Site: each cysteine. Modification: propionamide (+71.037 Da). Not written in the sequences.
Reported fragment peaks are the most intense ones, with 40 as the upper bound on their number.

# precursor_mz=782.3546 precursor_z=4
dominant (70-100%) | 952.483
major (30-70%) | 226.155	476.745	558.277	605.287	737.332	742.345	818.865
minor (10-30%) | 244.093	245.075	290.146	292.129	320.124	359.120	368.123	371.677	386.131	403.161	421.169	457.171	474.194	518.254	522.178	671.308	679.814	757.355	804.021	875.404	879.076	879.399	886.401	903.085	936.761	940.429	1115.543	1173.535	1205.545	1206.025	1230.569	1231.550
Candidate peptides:
1) W(+31.99)TTAPKPTM(+15.99)ADELYDQDYPIHSVEDR (fairly high)
PTMs: dioxidation on W1 and oxidation on M9
Formula: C136H200N34O49S
Error: -1.0 ppm
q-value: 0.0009
Measured neutral mass: 3125.389 Da
Peak identities: {"internal-PK": 226.155, "internal-DQ": 244.093, "internal-DE": 245.075, "y(2)": 290.146, "a(2)": 292.129, "b(2)": 320.124, "internal-DQD": 359.120, "y(6)++": 371.677, "b(3)-H2O": 403.161, "b(3)": 421.169, "b(4)-H2O": 474.194, "y(8)++": 476.745, "y(4)": 518.254, "internal-YDQD": 522.178, "y(9)++": 558.277, "y(5)": 605.287, "y(11)-NH3++": 671.308, "y(11)++": 679.814, "y(12)++": 737.332, "y(6)": 742.345, "y(20)+++": 804.021, "y(13)++": 818.865, "y(14)++": 875.404, "y(22)+++": 879.076, "y(8)": 952.483, "y(9)": 1115.543, "y(10)": 1230.569}

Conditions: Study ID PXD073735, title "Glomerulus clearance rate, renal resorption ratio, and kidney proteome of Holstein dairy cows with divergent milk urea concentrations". Species sampled: Bos taurus. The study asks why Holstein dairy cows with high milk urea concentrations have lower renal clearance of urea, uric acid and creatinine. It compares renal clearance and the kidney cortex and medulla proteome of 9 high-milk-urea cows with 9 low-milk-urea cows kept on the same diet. Recorded for this sample: strain: German Holstein; material: kidney cortex and medulla; medium: total mixed ration, 15% crude protein. The protease used was trypsin. Mass spectrometer: Q Exactive HF.